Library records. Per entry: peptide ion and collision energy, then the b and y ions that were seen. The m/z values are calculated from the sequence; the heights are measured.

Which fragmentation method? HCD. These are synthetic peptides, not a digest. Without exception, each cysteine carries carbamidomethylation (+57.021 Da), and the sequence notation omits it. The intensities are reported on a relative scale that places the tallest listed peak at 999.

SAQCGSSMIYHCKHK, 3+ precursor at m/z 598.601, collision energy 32
147.11:119 [y1] / 159.08:449 [b2] / 284.17:275 [y2] /
287.14:178 [b3] / 355.18:17 [y5++] / 412.27:39 [y3] /
436.71:47 [y6++] / 447.17:76 [b4] / 493.26:91 [y7++] /
558.78:51 [y8++] / 572.30:152 [y4] / 602.29:156 [y9++] /
645.81:199 [y10++] / 674.32:850 [y11++] / 709.36:227 [y5] /
754.33:999 [y12++] / 818.36:157 [y13++] / 853.88:36 [y14++] /
872.42:276 [y6] / 985.50:101 [y7] / 1116.54:42 [y8] /
1203.58:51 [y9] / 1347.63:26 [y11]

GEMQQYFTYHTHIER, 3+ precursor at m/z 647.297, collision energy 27
175.12:444 [y1] / 187.07:350 [b2] / 304.16:76 [y2] /
318.11:65 [b3] / 396.71:111 [y6++] / 478.24:123 [y7++] /
528.76:289 [y8++] / 554.30:149 [y4] / 602.30:665 [y9++] /
655.35:246 [y5] / 683.83:999 [y10++] / 747.86:809 [y11++] /
792.41:214 [y6] / 811.89:436 [y12++] / 877.41:509 [y13++] /
955.47:158 [y7] / 1056.52:76 [y8] / 1203.59:89 [y9]

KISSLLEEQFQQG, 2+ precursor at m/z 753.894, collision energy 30
204.10:999 [y2] / 242.19:123 [b2] / 329.22:164 [b3] /
332.16:243 [y3] / 386.23:33 [b7++] / 416.25:79 [b4] /
450.76:101 [b8++] / 479.22:156 [y4] / 514.78:95 [b9++] /
529.33:377 [b5] / 588.32:117 [b10++] / 607.28:69 [y5] /
642.42:642 [b6] / 652.35:40 [b11++] / 716.38:132 [b12++] /
736.33:44 [y6] / 771.46:540 [b7] / 865.37:15 [y7] /
900.50:354 [b8] / 978.45:16 [y8] / 1028.56:712 [b9] /
1175.63:399 [b10] / 1303.69:233 [b11]

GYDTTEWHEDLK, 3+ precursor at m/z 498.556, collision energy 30
147.11:427 [y1] / 221.09:365 [b2] / 260.20:999 [y2] /
336.12:92 [b3] / 375.22:107 [y3] / 414.21:95 [y6++] /
437.17:13 [b4] / 478.73:50 [y7++] / 504.27:203 [y4] /
529.25:311 [y8++] / 579.77:303 [y9++] / 637.29:624 [y10++] /
641.33:438 [y5] / 827.40:397 [y6] / 956.45:256 [y7] /
1057.49:212 [y8]

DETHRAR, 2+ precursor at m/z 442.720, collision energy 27
175.12:222 [y1] / 245.08:108 [b2] / 246.16:37 [y2] /
320.69:215 [y5++] / 385.21:999 [y6++] / 639.28:40 [b5] /
710.32:85 [b6]

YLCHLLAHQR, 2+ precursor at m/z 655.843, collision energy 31
175.12:212 [y1] / 277.15:211 [b2] / 303.18:143 [y2] /
437.19:225 [b3] / 437.75:306 [y7++] / 440.24:265 [y3] /
511.27:586 [y4] / 517.77:999 [y8++] / 624.36:925 [y5] /
687.33:263 [b5] / 737.44:861 [y6] / 800.41:116 [b6] /
871.45:133 [b7] / 874.50:720 [y7] / 1034.53:517 [y8]

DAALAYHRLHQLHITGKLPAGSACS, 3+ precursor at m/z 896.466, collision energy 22
258.11:169 [b3] / 266.08:316 [y2] / 442.23:120 [b5] /
481.17:172 [y5] / 638.83:246 [b11++] / 649.26:686 [y7] /
649.83:176 [y13++] / 695.37:409 [b12++] / 762.35:98 [y8] /
763.90:631 [b13++] / 820.44:999 [b14++] / 838.93:230 [y16++] /
870.97:264 [b15++] / 947.46:120 [y10] / 963.53:320 [b17++] /
973.52:140 [y18++] / 1011.54:389 [b9] / 1020.07:559 [b18++] /
1042.05:164 [y19++] / 1048.51:308 [y11] / 1104.11:162 [b20++] /
1123.58:150 [y20++] / 1132.62:115 [b21++] / 1159.10:161 [y21++] /
1161.59:135 [y12] / 1176.14:113 [b22++] / 1211.66:325 [b23++]

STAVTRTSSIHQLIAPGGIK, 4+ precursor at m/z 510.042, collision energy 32
147.11:187 [y1] / 189.09:279 [b2] / 236.15:36 [y5++] /
260.12:14 [b3] / 260.20:23 [y2] / 317.22:33 [y3] /
374.24:35 [y4] / 381.20:14 [b11+++] / 471.29:483 [y5] /
517.31:188 [y10++] / 526.64:10 [y15+++] / 542.33:301 [y6] /
555.31:12 [b16+++] / 560.32:141 [y16+++] / 571.30:10 [b11++] /
593.35:322 [y17+++] / 617.03:999 [y18+++] / 617.37:994 [y12++] /
635.33:38 [b12++] / 650.71:156 [y19+++] / 655.41:362 [y7] /
691.87:38 [b13++] / 748.41:10 [b14++] / 768.50:355 [y8] /
789.46:42 [y15++] / 804.42:10 [b8] / 889.52:23 [y17++] /
896.56:208 [y9] / 1033.62:12 [y10]

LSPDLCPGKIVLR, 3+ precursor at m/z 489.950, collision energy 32
175.12:81 [y1] / 201.12:239 [b2] / 250.68:4 [y4++] /
288.20:49 [y2] / 298.18:12 [b3] / 314.73:18 [y5++] /
343.24:7 [y6++] / 387.27:170 [y3] / 391.77:187 [y7++] /
413.20:22 [b4] / 471.78:240 [y8++] / 500.36:239 [y4] /
528.32:213 [y9++] / 585.84:522 [y10++] / 590.82:7 [b11++] /
628.45:55 [y5] / 634.36:559 [y11++] / 677.88:108 [y12++] /
685.47:87 [y6] / 782.52:999 [y7] / 942.56:200 [y8] /
1055.64:64 [y9] / 1170.67:54 [y10] / 1180.64:4 [b11]

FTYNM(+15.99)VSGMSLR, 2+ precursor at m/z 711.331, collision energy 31
175.12:115 [y1] / 249.12:196 [b2] / 288.20:44 [y2] /
375.24:120 [y3] / 412.19:8 [b3] / 448.72:43 [y8++] /
505.74:70 [y9++] / 506.28:47 [y4] / 526.23:48 [b4] /
563.30:328 [y5] / 587.27:58 [y10++] / 637.80:12 [y11++] /
650.33:999 [y6] / 673.27:44 [b5] / 749.40:628 [y7] /
896.43:282 [y8] / 1010.48:360 [y9] / 1173.54:171 [y10] /
1274.59:25 [y11]

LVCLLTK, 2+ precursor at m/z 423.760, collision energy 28
147.11:43 [y1] / 213.16:163 [b2] / 248.16:131 [y2] /
317.68:26 [y5++] / 361.24:112 [y3] / 367.22:29 [y6++] /
373.19:76 [b3] / 474.33:71 [y4] / 486.27:20 [b4] /
634.36:999 [y5] / 733.43:317 [y6]

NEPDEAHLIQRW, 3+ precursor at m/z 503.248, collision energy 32
205.10:14 [y1] / 244.09:133 [b2] / 358.22:8 [y5++] /
361.20:42 [y2] / 426.75:109 [y6++] / 462.26:91 [y7++] /
489.26:139 [y3] / 526.79:99 [y8++] / 584.30:314 [y9++] /
602.34:278 [y4] / 632.83:999 [y10++] / 697.35:6 [y11++] /
715.42:278 [y5] / 852.48:180 [y6] / 923.52:77 [y7] /
1052.56:37 [y8] / 1167.59:40 [y9]